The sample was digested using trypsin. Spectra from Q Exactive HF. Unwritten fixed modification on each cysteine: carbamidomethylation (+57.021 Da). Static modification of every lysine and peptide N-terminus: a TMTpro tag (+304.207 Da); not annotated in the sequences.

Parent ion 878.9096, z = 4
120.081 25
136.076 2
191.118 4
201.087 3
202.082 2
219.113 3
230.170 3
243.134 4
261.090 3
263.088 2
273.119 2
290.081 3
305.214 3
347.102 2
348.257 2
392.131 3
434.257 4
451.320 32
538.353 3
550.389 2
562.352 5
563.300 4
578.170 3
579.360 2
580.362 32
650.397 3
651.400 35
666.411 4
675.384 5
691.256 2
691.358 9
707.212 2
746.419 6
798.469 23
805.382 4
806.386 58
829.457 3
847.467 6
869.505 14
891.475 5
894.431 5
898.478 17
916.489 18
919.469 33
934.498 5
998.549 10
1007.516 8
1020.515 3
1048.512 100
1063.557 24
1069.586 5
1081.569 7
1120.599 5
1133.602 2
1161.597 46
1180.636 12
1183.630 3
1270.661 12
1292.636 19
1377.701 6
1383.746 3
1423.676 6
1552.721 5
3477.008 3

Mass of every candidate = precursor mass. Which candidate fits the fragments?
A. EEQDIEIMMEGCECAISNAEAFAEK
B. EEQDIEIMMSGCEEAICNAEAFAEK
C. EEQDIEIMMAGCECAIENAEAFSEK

A, sequence EEQDIEIMMEGCECAISNAEAFAEK. Matches among the b and y ions: 20 for A, 17 for B and 11 for C.

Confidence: 99%
Annotated peaks:
immonium F 120.081
int(AF-CO) 191.118
int(AE) 201.087
int(SN) 202.082
int(AF) 219.113
int(IE) 243.134
int(ME) 261.090
int(MM) 263.088
int(SNA) 273.119
int(CE) 290.081
tag ion 305.214
int(EGC) 347.102
int(MME) 392.131
b1 434.257
y1 451.320
y2-H2O 562.352
b2 563.300
y2 580.362
y3 651.400
b3 691.358
y4 798.469
b4 806.386
y5 869.505
a5 891.475
b5 919.469
y6 998.549
a6 1020.515
b6 1048.512
y7 1069.586
a7 1133.602
b7 1161.597
y8 1183.630
y9 1270.661
b8 1292.636
y10 1383.746
b9 1423.676
b10 1552.721